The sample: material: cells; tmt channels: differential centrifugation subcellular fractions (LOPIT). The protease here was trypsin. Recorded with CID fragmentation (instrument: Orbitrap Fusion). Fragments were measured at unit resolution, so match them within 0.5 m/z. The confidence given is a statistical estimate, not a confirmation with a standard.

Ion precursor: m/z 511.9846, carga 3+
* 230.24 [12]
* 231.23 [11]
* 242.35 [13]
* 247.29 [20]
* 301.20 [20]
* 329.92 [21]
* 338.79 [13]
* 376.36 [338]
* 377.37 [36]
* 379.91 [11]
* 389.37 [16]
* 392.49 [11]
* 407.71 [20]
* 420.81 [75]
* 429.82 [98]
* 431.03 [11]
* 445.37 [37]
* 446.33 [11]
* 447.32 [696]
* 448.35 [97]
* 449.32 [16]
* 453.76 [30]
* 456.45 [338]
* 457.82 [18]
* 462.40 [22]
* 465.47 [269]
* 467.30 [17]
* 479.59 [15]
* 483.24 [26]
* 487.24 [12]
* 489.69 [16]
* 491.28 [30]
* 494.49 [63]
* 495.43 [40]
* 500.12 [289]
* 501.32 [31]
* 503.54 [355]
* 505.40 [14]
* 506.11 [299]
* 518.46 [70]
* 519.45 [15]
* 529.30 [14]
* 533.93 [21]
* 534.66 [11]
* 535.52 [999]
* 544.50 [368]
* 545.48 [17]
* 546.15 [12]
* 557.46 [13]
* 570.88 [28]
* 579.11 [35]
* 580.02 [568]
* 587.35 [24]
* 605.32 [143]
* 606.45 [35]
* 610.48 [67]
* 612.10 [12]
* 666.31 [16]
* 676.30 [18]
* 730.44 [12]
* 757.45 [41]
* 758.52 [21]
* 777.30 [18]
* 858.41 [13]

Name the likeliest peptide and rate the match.
1. (tmt)-APLVFTASAAK(tmt) (confidence 99%)

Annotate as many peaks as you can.
- 376.36: y(1)
- 447.32: y(2)
- 518.46: y(3)
- 605.32: y(4)
- 610.48: b(4)
- 757.45: b(5)
- 429.82: b(6)++
- 465.47: b(7)++
- 544.50: b(9)++
- 580.02: b(10)++
- 587.35: y(4)-H2O
- 503.54: y(8)-H2O++
- 420.81: b(6)-H2O++
- 456.45: b(7)-H2O++
- 500.12: b(8)-H2O++
- 535.52: b(9)-H2O++
- 570.88: b(10)-H2O++
- 506.11: p-H2O+++
- 377.37: y(1) M+1
- 448.35: y(2) M+1
- 519.45: y(3) M+1
- 606.45: y(4) M+1
- 758.52: b(5) M+1

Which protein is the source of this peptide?
ATP-dependent RNA helicase DDX51 (PAPYR_6719, A0ABQ8UEL2), residues 288 to 298.

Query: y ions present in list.
y1, y2, y3 and y4.

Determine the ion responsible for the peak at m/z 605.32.
The peak at m/z 605.32 is assigned to y(4), which represents the last 4 residues (SAAK), charge 1+.

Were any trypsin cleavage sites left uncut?
No missed sites.